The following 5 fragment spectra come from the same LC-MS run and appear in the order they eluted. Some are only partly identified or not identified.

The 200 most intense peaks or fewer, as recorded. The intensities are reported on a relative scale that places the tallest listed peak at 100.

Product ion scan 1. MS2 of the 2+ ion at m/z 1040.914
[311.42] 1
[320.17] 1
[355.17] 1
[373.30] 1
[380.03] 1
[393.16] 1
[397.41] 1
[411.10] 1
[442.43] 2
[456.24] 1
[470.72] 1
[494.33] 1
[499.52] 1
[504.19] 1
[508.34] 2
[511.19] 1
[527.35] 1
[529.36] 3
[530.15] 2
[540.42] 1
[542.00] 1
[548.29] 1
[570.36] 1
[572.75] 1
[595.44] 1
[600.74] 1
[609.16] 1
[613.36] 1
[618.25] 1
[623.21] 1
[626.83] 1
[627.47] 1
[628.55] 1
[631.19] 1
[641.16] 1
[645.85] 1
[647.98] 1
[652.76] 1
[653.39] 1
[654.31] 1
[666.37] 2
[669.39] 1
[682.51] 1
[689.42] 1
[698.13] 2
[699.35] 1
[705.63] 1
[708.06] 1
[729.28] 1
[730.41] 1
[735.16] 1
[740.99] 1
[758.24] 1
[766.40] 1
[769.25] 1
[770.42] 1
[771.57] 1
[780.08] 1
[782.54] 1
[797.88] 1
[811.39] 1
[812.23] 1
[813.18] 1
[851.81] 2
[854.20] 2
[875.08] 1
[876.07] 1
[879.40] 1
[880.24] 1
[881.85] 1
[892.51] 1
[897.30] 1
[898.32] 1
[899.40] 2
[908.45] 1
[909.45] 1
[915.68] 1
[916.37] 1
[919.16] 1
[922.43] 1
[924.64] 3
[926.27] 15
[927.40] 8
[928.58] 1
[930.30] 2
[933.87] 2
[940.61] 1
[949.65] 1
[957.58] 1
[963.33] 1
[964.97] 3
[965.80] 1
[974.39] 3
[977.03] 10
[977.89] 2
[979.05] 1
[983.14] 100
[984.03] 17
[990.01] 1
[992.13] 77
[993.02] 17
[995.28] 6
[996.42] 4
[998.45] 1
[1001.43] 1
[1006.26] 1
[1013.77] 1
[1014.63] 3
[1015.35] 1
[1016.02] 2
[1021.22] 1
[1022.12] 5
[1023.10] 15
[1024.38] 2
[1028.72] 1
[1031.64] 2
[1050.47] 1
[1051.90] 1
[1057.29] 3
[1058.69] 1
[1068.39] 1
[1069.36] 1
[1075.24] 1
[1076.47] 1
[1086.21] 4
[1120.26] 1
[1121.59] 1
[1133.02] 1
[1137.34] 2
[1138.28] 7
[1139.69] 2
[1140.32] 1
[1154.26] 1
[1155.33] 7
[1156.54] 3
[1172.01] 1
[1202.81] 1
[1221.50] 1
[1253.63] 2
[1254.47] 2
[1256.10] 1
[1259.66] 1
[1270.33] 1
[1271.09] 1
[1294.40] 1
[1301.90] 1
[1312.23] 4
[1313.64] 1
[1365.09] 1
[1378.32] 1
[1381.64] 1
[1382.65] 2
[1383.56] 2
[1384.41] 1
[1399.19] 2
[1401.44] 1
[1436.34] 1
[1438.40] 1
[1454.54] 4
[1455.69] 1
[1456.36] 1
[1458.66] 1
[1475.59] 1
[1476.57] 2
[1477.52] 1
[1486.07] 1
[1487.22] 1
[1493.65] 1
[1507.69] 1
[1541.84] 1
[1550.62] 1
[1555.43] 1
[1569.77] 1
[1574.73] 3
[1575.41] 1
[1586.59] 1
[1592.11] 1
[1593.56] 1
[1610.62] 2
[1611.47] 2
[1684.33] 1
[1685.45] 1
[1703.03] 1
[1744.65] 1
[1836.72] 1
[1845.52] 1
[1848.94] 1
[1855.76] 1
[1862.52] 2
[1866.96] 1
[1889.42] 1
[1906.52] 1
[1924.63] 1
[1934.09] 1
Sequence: KSYESSEDC(cam)PEAASS(ph)PTR
Reliability: 85%
Competing matches: KSYESSEDC(cam)PEAASSPT(ph)R [10%]
These differ only in where the modification sits.
What each peak is, assuming the first: 698.13 is y_6 | 851.81 is y_15(2+) | 854.20 is b_16-H3PO4(2+) | 926.27 is b_8 | 927.40 is b_8+i | 977.03 is y_17(2+) | 992.13 is precursor-H3PO4(2+) | 995.28 is y_9 | 996.42 is y_9+i | 1057.29 is y_10-H3PO4 | 1086.21 is b_9 | 1138.28 is y_10-NH3 | 1312.23 is b_11 | 1454.54 is b_13 | 1455.69 is b_13+i | 1610.62 is b_15-H3PO4 | 1611.47 is b_15-H3PO4+i

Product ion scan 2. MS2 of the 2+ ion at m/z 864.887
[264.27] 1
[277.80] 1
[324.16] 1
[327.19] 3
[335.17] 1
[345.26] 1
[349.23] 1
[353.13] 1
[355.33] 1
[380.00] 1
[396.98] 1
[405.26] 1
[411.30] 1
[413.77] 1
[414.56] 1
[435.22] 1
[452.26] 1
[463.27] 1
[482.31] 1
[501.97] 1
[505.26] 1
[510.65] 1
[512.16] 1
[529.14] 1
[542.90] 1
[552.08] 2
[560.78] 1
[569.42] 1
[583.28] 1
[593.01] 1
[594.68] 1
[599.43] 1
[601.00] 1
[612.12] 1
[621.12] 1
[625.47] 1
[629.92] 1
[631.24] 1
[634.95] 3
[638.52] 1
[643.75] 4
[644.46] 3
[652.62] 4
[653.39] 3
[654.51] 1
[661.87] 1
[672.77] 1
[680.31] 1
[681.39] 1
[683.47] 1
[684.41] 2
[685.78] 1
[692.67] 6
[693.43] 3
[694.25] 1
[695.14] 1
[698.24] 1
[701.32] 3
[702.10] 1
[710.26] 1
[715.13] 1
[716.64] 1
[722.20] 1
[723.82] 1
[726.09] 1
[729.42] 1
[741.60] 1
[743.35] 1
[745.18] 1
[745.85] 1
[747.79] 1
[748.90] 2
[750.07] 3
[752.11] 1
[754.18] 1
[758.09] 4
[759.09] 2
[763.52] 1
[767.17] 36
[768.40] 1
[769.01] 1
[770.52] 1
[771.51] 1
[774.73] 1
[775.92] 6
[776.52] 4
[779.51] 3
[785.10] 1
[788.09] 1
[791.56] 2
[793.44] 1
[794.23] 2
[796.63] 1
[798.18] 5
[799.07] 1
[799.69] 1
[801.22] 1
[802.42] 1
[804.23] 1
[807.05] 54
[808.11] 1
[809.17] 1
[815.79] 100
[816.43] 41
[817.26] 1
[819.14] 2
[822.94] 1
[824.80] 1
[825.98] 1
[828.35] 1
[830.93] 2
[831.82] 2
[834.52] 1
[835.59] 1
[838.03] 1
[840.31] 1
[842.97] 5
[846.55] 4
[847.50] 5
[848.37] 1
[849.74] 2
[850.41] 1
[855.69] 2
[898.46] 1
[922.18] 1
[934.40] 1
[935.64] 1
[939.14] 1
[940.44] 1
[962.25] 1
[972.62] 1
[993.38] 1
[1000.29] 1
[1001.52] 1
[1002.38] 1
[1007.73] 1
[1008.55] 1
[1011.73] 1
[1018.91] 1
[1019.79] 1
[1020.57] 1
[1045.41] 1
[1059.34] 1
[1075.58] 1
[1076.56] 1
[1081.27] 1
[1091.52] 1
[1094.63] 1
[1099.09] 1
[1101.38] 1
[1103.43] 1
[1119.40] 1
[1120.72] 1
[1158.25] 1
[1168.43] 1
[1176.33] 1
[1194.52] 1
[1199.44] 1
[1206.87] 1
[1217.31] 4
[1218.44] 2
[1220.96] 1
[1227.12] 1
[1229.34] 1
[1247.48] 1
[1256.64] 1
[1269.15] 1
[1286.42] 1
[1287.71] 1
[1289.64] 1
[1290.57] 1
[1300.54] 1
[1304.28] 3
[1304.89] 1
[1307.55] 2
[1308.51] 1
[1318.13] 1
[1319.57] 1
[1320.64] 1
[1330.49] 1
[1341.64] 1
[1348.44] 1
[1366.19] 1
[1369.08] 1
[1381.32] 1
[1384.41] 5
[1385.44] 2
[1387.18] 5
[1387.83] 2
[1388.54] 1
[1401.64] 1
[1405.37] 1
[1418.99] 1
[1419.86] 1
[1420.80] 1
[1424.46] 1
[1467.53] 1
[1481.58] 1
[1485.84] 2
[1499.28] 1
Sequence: TKDS(ph)PTPLGGGRAS(ph)PK
Reliability: 75%
Competing matches: TKDS(ph)PT(ph)PLGGGRASPK [20%]
These differ only in where the modification sits.
What each peak is, assuming the first: 643.75 is y_13-H3PO4(2+) | 692.67 is y_13(2+) | 701.32 is y_14-H3PO4(2+) | 750.07 is y_14(2+) | 807.05 is b_7 | 808.11 is b_7+i | 815.79 is precursor-H3PO4(2+) | 855.69 is precursor-H2O(2+) | 1217.31 is y_12 | 1218.44 is y_12+i | 1384.41 is y_13 | 1385.44 is y_13+i | 1387.18 is b_14-H3PO4

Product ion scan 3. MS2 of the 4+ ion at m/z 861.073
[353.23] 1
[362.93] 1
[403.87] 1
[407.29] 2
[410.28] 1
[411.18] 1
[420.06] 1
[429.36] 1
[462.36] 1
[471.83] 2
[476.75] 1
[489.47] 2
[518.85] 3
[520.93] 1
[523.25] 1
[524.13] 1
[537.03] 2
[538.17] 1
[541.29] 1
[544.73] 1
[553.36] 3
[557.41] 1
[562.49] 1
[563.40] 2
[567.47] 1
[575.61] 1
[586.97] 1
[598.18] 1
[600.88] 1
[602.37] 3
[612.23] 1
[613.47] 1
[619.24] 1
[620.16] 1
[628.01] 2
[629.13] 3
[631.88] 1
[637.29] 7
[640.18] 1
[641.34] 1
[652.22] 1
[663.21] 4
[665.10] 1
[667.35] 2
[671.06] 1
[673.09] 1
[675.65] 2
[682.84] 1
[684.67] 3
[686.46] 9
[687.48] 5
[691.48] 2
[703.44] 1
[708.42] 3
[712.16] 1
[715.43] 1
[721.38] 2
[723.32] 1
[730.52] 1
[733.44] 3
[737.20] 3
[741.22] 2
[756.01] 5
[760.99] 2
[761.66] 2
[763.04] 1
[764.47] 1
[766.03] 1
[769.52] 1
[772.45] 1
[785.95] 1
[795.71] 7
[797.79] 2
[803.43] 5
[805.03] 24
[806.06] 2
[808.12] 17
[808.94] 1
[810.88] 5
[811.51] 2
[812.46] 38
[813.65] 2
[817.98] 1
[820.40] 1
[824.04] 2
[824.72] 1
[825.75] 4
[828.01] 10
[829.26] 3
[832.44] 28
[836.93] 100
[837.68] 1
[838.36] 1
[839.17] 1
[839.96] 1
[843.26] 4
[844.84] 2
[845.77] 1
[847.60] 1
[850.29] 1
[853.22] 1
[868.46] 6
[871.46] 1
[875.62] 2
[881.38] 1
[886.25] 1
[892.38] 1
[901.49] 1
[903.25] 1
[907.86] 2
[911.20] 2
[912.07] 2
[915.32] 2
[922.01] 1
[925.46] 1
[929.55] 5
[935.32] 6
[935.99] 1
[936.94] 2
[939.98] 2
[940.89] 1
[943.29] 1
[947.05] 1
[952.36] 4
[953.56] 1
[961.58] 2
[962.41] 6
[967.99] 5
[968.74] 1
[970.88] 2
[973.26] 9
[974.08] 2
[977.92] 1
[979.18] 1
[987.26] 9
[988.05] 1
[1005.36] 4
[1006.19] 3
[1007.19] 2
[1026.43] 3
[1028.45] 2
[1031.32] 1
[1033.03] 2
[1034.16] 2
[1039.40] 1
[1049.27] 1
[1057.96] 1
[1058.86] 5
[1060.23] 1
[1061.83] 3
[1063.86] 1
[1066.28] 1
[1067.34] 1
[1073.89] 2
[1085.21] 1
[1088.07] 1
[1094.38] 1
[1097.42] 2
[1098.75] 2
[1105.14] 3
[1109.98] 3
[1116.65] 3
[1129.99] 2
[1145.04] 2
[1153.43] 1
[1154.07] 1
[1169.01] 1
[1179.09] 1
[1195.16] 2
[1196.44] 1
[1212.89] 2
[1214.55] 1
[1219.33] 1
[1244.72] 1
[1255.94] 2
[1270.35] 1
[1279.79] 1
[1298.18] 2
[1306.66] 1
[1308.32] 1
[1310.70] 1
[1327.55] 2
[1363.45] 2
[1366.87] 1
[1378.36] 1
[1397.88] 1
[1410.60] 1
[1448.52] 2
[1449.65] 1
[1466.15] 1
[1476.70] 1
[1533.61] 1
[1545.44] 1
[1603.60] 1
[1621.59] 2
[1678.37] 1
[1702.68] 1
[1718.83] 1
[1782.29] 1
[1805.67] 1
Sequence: GPDGTLENGEDHGPEDDPAS(ph)PAS(ph)TEDEHYSR
Reliability: 70%
Competing matches: GPDGTLENGEDHGPEDDPAS(ph)PAST(ph)EDEHYSR [15%]; GPDGTLENGEDHGPEDDPAS(ph)PASTEDEHYS(ph)R [10%]
These differ only in where the modification sits.
What each peak is, assuming the first: 518.85 is y_8(2+) | 553.36 is y_9-H3PO4(2+) | 637.29 is y_11-H3PO4(2+) | 686.46 is y_11(2+) | 691.48 is y_5 | 805.03 is y_14-H3PO4(2+) | 810.88 is b_16(2+) | 836.93 is precursor-H3PO4(4+) | 868.46 is b_17(2+) | 935.32 is y_7 | 987.26 is b_20-H3PO4(2+)

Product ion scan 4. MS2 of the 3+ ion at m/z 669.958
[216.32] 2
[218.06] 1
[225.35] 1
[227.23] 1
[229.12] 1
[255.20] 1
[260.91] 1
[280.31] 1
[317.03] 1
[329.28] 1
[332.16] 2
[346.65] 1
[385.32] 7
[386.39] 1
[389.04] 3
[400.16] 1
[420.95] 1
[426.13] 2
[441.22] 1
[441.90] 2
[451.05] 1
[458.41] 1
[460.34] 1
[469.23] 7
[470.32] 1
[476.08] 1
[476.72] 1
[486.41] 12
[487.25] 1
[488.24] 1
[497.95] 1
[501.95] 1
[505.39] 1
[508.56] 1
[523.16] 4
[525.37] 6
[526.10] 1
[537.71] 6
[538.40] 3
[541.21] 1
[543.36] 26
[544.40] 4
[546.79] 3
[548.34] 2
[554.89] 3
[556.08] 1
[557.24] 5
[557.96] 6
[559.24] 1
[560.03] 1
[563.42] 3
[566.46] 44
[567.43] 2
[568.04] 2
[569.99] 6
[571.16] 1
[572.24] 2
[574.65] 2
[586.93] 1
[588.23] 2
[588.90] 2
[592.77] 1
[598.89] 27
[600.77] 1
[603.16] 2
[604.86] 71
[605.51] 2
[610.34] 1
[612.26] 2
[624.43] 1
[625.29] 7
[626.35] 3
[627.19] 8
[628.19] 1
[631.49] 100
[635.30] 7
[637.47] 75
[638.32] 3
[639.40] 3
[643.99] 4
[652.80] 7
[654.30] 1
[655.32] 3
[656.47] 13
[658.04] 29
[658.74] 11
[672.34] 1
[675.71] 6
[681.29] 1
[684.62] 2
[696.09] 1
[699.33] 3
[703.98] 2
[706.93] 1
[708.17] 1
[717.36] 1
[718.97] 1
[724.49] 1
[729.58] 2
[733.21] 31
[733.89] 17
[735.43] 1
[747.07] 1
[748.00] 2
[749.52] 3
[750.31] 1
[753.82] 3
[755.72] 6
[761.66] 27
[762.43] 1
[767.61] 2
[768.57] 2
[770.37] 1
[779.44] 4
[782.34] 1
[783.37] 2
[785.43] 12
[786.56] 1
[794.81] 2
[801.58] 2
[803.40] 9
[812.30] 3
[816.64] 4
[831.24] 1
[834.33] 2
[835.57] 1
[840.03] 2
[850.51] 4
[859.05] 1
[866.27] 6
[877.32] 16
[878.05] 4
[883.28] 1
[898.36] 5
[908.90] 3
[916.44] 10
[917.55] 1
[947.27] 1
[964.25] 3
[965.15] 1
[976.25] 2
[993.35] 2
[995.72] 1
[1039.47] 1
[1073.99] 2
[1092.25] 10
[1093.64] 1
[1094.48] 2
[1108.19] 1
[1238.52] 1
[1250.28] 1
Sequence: SRSS(ph)S(ph)PDSKMELGTPLR
Reliability: 30%
Competing matches: S(ph)RSSS(ph)PDSKMELGTPLR [30%]; SRS(ph)SS(ph)PDSKMELGTPLR [25%]
These differ only in where the modification sits.
What each peak is, assuming the first: 385.32 is y_3 | 386.39 is y_3+i | 486.41 is y_4 | 487.25 is y_4+i | 525.37 is y_5-H2O | 543.36 is y_5 | 544.40 is y_5+i | 546.79 is b_9(2+) | 563.42 is b_10-H3PO4(2+) | 566.46 is y_10(2+) | 637.47 is precursor-H3PO4(3+) | 656.47 is y_6 | 684.62 is b_12-H3PO4(2+) | 733.21 is b_12(2+) | 761.66 is b_13(2+) | 768.57 is y_7-NH3 | 779.44 is b_7-H3PO4 | 785.43 is y_7 | 786.56 is y_7+i | 803.40 is b_14-H2O(2+) | 866.27 is b_8-H3PO4 | 877.32 is b_7 | 916.44 is y_8 | 917.55 is y_8+i | 964.25 is b_8 | 965.15 is b_8+i

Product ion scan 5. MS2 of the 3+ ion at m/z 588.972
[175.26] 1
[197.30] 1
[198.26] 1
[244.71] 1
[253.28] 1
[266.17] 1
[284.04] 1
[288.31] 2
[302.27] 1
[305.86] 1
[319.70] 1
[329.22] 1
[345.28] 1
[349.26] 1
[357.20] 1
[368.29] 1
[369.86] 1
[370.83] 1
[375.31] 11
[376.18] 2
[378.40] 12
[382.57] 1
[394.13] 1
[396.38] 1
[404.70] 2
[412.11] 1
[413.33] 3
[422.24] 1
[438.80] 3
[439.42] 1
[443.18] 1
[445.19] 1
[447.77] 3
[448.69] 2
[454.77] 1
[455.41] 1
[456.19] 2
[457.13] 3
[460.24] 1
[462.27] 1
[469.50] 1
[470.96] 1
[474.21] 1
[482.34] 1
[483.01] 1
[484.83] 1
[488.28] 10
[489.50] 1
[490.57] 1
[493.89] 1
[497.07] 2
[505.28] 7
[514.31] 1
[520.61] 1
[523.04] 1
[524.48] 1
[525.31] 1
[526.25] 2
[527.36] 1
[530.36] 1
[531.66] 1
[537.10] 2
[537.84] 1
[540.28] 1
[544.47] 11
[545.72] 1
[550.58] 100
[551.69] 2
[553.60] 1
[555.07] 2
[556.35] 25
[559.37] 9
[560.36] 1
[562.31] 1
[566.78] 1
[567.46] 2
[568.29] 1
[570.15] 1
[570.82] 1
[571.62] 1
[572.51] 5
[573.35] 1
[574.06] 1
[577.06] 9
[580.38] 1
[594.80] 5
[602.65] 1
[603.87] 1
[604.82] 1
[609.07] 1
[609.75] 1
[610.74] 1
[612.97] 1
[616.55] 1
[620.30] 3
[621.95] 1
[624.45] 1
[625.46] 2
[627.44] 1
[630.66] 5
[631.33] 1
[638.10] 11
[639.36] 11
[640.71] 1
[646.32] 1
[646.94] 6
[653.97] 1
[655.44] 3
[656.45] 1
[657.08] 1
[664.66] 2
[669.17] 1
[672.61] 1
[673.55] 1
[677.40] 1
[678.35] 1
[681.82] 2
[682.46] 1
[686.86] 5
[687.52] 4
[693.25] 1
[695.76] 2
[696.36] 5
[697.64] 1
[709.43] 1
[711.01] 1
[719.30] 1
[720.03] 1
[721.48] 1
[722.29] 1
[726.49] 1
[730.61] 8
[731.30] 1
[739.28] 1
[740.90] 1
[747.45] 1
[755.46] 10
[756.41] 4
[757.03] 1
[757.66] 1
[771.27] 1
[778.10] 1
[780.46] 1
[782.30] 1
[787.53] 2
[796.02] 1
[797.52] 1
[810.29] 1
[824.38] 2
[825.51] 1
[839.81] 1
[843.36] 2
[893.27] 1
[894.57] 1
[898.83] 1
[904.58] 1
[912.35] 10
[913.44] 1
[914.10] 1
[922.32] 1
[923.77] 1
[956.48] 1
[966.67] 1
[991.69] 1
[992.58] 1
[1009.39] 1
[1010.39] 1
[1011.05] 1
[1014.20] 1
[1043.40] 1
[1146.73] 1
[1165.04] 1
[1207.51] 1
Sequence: RQGLAETSS(ph)PVAISLR
Reliability: 80%
Competing matches: RQGLAETS(ph)SPVAISLR [15%]
These differ only in where the modification sits.
What each peak is, assuming the first: 288.31 is y_2 | 375.31 is y_3 | 376.18 is y_3+i | 378.40 is y_7(2+) | 488.28 is y_4 | 559.37 is y_5 | 560.36 is y_5+i | 594.80 is b_11-H2O(2+) | 620.30 is y_11(2+) | 639.36 is b_12(2+) | 655.44 is b_6 | 656.45 is b_6+i | 686.86 is b_13-H2O(2+) | 695.76 is b_13(2+) | 755.46 is y_7 | 843.36 is b_8

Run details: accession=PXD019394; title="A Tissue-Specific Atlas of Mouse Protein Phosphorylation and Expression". The sample material stems from Mus musculus. The protein sample was treated with trypsin for digestion. Peptides were fragmented with CID and the spectra were recorded on LTQ Orbitrap. Fragment tolerance: 0.5 m/z.